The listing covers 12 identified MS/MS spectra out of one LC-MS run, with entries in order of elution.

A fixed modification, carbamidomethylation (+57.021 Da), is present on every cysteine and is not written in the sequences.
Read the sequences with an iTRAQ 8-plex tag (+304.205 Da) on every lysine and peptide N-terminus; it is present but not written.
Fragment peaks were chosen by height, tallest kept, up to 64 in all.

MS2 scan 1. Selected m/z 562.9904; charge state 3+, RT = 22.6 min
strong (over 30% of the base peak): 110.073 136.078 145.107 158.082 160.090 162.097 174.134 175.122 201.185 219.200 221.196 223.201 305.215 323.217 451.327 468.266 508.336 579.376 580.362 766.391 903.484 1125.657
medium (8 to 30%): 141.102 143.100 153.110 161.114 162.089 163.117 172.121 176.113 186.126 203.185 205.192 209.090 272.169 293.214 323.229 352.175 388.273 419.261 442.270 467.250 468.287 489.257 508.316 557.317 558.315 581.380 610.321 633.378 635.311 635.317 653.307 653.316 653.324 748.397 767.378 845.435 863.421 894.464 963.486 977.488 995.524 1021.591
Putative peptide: M(+15.99)NSLQTIAGK (0.90)
Monoisotopic mass: 1685.9596 Da
Ion assignments:
- cleaved tag, 305.22
- y1, 451.33
- y2, 508.34
- prec-NH3+++, 557.32
- y3, 579.38
- b3-H2O, 635.31
- b3, 653.32
- b4-H2O, 748.40
- b5, 894.46
- b6-H2O, 977.49
- b6, 995.52

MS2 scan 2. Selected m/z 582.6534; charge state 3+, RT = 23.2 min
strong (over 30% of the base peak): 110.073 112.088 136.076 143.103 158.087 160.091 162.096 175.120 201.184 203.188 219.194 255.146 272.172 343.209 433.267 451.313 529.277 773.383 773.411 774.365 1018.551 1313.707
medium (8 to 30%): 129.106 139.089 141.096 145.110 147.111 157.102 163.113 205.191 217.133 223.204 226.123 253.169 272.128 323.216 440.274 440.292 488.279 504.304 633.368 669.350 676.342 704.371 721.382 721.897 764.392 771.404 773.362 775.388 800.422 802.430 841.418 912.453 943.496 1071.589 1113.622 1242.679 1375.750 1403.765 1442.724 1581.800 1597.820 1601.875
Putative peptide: QAEALRPFGEAPR (0.99)
Monoisotopic mass: 1744.9527 Da
Ion assignments:
- immonium R-NH3, 112.09
- y1, 175.12
- y2-NH3, 255.15
- internal AEA, 272.13
- y2, 272.17
- y3, 343.21
- b1, 433.27
- b2, 504.30
- y5, 529.28
- y6, 676.34
- y7, 773.38
- y8-NH3, 912.45
- y10, 1113.62
- y11, 1242.68
- y12, 1313.71
- b10, 1403.77

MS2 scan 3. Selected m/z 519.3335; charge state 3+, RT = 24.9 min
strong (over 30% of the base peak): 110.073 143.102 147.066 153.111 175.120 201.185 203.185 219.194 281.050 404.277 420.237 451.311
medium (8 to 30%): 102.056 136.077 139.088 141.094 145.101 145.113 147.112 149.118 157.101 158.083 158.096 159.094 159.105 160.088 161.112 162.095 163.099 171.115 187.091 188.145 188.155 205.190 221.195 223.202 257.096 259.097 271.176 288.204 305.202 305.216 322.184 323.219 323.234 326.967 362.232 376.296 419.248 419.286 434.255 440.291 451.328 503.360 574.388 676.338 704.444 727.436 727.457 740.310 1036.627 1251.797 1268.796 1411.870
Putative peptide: VVAVRPTIQIR (0.90)
Monoisotopic mass: 1554.9877 Da
Ion assignments:
- y1, 175.12
- y2-NH3, 271.18
- y2, 288.20
- b1, 404.28
- b3, 574.39
- y6, 727.44
- y9-NH3, 1036.63
- b9-NH3, 1251.80
- b9, 1268.80

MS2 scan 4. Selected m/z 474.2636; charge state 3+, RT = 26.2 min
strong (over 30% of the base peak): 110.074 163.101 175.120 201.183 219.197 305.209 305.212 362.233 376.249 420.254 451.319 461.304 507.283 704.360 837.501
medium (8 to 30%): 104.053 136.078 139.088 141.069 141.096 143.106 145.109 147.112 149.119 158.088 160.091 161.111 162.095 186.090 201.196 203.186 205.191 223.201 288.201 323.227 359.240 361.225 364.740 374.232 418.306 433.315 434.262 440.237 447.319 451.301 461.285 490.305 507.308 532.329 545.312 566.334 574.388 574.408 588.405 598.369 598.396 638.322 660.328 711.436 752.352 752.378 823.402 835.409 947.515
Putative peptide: AMMNAFK (0.99)
Monoisotopic mass: 1419.7828 Da
Ion assignments:
- immonium M, 104.05
- cleaved tag, 305.21
- b1, 376.25
- y1, 451.32
- b2, 507.28
- y2, 598.40
- b3, 638.32
- b4, 752.38
- b5, 823.40

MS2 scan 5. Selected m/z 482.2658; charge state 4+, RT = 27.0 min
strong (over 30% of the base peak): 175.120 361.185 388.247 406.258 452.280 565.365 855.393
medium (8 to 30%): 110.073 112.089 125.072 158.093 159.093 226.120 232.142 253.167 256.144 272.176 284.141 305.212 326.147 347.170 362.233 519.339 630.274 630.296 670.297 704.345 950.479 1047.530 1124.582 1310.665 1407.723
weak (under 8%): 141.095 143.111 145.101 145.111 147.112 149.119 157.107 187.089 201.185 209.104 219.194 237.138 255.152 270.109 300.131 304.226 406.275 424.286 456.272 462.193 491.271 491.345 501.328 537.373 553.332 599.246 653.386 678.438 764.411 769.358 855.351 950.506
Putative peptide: TLPWIRPQPGDGER (0.99)
Monoisotopic mass: 1925.0426 Da
Ion assignments:
- y1-H2O, 157.11
- y1-NH3, 158.09
- immonium W, 159.09
- y1, 175.12
- internal PGD, 270.11
- cleaved tag, 305.21
- y3, 361.19
- b1, 406.26
- internal WIR, 456.27
- a2, 491.35
- b2-H2O, 501.33
- b2, 519.34
- y6, 630.27
- y8, 855.39
- y10, 1124.58
- y11, 1310.67
- y12, 1407.72

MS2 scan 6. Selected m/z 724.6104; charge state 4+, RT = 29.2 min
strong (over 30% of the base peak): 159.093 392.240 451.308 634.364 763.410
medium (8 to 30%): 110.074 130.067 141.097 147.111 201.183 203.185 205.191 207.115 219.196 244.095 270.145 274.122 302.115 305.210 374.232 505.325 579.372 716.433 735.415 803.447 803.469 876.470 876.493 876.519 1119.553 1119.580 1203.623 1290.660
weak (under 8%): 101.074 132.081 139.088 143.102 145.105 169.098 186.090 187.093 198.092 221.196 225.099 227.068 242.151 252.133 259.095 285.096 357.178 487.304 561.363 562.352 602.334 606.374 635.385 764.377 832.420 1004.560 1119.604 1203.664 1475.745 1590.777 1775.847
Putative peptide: SIEELQDWDGQSPATMSHQK (0.99)
Monoisotopic mass: 2894.4330 Da
Ion assignments:
- immonium H, 110.07
- immonium W, 159.09
- internal SH, 225.10
- internal LQ, 242.15
- internal PAT-H2O, 252.13
- internal PAT, 270.15
- cleaved tag, 305.21
- internal LQD, 357.18
- b1, 392.24
- y1, 451.31
- b2, 505.33
- y2-H2O, 561.36
- y2-NH3, 562.35
- y2, 579.37
- y8++, 602.33
- a3, 606.37
- b3, 634.36
- y3, 716.43
- a4, 735.42
- b4, 763.41
- y4, 803.47
- b5, 876.49
- b6, 1004.56
- b7, 1119.58
- y8, 1203.66
- y9, 1290.66
- y11, 1475.75
- y12, 1590.78

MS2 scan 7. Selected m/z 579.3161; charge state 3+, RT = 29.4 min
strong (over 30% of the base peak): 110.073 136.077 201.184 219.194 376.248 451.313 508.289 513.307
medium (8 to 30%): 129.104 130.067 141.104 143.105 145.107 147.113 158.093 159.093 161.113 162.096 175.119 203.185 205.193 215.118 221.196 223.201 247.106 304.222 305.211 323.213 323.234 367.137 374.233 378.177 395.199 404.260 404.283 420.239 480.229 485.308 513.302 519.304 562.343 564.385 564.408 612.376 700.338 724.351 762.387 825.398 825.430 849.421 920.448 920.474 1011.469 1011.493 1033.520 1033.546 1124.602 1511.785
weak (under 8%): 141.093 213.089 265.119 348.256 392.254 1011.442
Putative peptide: AHVLWTTDIYGR (0.99)
Monoisotopic mass: 1734.9360 Da
Ion assignments:
- immonium H, 110.07
- immonium Y, 136.08
- y1-NH3, 158.09
- immonium W, 159.09
- y1, 175.12
- y2-NH3, 215.12
- cleaved tag, 305.21
- a1, 348.26
- b1, 376.25
- y3-NH3, 378.18
- y3, 395.20
- a2, 485.31
- y4, 508.29
- b2, 513.31
- b3, 612.38
- y6, 724.35
- y7, 825.40
- y8, 1011.49

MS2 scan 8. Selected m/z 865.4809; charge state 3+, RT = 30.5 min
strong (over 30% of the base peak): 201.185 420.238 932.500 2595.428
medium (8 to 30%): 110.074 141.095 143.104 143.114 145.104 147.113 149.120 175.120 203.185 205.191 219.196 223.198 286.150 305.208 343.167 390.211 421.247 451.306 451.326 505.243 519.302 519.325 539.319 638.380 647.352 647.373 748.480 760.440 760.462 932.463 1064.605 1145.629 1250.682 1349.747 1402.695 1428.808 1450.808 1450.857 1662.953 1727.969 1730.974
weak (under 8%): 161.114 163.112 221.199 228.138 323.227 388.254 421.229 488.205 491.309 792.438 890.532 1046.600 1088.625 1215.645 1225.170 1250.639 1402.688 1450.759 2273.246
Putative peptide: DVQIGDIVTVGECRPLSK (0.99)
Monoisotopic mass: 2593.4359 Da
Ion assignments:
- b1, 420.24
- y1, 451.33
- a2, 491.31
- b2, 519.30
- b3, 647.37
- y4, 748.48
- b4, 760.44
- b6, 932.50
- y6-H2O, 1046.60
- y6, 1064.61
- y8, 1250.68
- y9, 1349.75
- y10, 1450.81
- y12, 1662.95

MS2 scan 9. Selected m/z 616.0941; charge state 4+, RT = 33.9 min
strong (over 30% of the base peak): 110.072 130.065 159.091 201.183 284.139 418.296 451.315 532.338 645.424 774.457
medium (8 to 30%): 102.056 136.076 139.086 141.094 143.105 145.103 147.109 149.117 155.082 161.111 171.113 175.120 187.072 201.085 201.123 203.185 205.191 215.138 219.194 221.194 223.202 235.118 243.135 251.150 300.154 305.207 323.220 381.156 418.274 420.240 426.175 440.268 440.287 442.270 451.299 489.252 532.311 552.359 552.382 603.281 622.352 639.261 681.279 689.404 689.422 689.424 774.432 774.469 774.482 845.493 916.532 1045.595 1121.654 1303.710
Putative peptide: INLEAAELGEISDIHTK (0.99)
Monoisotopic mass: 2460.3685 Da
Ion assignments:
- immonium E, 102.06
- immonium H, 110.07
- internal ELG, 300.15
- b1, 418.30
- y1, 451.32
- b2, 532.34
- y2, 552.36
- b3, 645.42
- y3, 689.42
- b4, 774.47
- b5, 845.49
- b6, 916.53
- b7, 1045.60
- y9, 1303.71

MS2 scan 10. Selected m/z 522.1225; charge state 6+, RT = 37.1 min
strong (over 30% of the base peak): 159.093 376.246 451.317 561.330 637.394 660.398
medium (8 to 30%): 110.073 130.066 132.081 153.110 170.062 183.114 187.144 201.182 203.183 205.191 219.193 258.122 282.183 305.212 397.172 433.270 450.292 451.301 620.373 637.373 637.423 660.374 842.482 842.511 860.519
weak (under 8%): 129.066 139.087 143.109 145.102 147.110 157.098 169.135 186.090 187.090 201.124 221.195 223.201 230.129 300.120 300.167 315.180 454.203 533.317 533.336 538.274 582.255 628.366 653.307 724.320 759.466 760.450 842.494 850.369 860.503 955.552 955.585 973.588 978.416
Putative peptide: AGQVVTIWAAGAGATHSPPSDLVWK (0.90)
Monoisotopic mass: 3126.7076 Da
Ion assignments:
- immonium H, 110.07
- internal AG, 129.07
- immonium W, 159.09
- internal VT-H2O, 183.11
- internal VT, 201.12
- internal WA-CO, 230.13
- internal WA, 258.12
- internal PSD, 300.12
- cleaved tag, 305.21
- b1, 376.25
- internal PPSD, 397.17
- b2, 433.27
- y1, 451.32
- a3, 533.34
- b3, 561.33
- y2-NH3, 620.37
- y2, 637.39
- b4, 660.40
- b5, 759.47
- b6-H2O, 842.51
- b6, 860.52
- b7-H2O, 955.59
- b7, 973.59

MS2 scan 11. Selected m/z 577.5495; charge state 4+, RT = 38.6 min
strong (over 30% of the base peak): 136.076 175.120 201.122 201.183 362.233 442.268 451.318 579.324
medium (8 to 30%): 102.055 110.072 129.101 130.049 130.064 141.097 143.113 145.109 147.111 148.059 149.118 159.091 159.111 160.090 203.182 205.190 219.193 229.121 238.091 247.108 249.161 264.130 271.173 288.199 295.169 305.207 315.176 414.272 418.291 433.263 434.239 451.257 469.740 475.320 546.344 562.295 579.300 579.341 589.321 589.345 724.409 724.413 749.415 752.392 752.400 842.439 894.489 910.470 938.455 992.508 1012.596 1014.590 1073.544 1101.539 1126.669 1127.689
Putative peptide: HFYWYLTNEGIQYLR (0.99)
Monoisotopic mass: 2306.1791 Da
Ion assignments:
- immonium E, 102.06
- immonium H, 110.07
- immonium Y, 136.08
- immonium W, 159.09
- y1, 175.12
- y2-NH3, 271.17
- y2, 288.20
- b2++, 295.17
- a1, 414.27
- y3-NH3, 434.24
- b1, 442.27
- y3, 451.26
- b4++, 469.74
- y4-NH3, 562.30
- y4, 579.32
- b2, 589.35
- a3, 724.41
- y6, 749.42
- b3, 752.40
- y8, 992.51
- a5, 1073.54
- b5, 1101.54

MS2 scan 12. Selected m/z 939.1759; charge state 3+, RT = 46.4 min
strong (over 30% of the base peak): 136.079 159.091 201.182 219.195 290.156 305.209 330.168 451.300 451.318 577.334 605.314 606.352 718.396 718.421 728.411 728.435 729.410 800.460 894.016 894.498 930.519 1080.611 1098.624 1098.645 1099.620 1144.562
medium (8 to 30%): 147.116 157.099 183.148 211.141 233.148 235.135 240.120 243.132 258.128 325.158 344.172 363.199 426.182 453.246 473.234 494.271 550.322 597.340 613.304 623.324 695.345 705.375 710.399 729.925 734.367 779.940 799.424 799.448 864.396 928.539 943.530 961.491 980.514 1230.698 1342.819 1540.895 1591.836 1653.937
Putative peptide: HYLPLTSILDTLDVMAYNK (0.90)
Monoisotopic mass: 2814.5451 Da
Ion assignments:
- internal LDT, 330.17
- y1, 451.32
- a2, 577.33
- b8-H2O++, 606.35
- b3, 718.42
- y3, 728.44
- b10++, 729.41
- b11++, 779.94
- y4, 799.45
- b13++, 894.02
- b5, 928.54
- y5, 930.52
- b14++, 943.53
- b7-H2O, 1098.62
- b7-H2O isotope, 1099.62
- b9, 1342.82
- b11-H2O, 1540.90
- b12-H2O, 1653.94

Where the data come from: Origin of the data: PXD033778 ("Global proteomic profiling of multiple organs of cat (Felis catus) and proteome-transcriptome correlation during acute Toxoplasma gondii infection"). Organism(s): Felis catus. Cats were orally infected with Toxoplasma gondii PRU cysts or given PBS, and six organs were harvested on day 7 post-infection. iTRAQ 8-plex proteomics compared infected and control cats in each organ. Recorded for this sample: time: 7 days post-infection. Enzyme used for proteolysis: trypsin. Source instrument: TripleTOF 5600.